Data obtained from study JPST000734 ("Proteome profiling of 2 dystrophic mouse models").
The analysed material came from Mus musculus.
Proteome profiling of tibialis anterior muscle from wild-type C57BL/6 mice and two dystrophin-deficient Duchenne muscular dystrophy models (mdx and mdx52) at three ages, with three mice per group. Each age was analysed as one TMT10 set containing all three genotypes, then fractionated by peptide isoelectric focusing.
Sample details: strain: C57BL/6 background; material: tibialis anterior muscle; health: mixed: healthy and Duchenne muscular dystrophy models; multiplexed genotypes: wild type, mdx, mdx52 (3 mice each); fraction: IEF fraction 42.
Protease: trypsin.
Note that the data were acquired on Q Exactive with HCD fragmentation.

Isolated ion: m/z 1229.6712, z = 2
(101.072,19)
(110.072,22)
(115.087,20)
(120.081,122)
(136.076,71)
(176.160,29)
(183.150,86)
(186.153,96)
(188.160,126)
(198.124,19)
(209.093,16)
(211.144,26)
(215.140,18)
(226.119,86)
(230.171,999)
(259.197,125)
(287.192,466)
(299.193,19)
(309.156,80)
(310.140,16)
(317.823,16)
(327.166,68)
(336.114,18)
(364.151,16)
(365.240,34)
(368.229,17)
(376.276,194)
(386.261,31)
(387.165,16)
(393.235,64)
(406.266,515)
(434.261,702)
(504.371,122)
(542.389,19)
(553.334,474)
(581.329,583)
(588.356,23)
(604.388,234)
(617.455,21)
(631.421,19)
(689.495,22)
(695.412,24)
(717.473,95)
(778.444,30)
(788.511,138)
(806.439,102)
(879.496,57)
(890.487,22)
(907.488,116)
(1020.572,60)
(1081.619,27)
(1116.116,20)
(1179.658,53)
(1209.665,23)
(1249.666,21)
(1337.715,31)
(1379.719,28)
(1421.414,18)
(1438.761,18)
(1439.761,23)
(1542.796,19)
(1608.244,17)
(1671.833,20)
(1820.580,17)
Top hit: (tmt)-GFFPQTITQEYEAIK(succ)K(tmt), fairly high
Mods: a TMT 6/10/11-plex tag on the N-terminus, succinylation on K15 and a TMT 6/10/11-plex tag on K16 | Calculated mass: 2457.3197 Da | Precursor error: +3.3 ppm | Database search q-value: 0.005 | Taxon: Mus musculus | Precursor neutral mass: 2457.328 Da | Order not shown by the fragments: P4-Q5, E10-E12
Fragment annotation: 101.07: imm. Q; 120.08: imm. F; 136.08: imm. Y; 198.12: PQ-CO internal; 215.14: TI internal; 226.12: PQ internal; 230.17: tag ion; 259.20: a1; 287.19: b1; 309.16: PQT-H2O internal; 327.17: PQT internal; 364.15: YEA internal; 376.28: y1; 406.27: a2; 434.26: b2; 553.33: a3; 581.33: b3; 604.39: y2; 717.47: y3; 778.44: a5; 788.51: y4; 806.44: b5; 879.50: a6; 907.49: b6; 1020.57: b7; 1209.67: y7; 1337.72: y8; 1438.76: y9; 1439.76: y9 M+1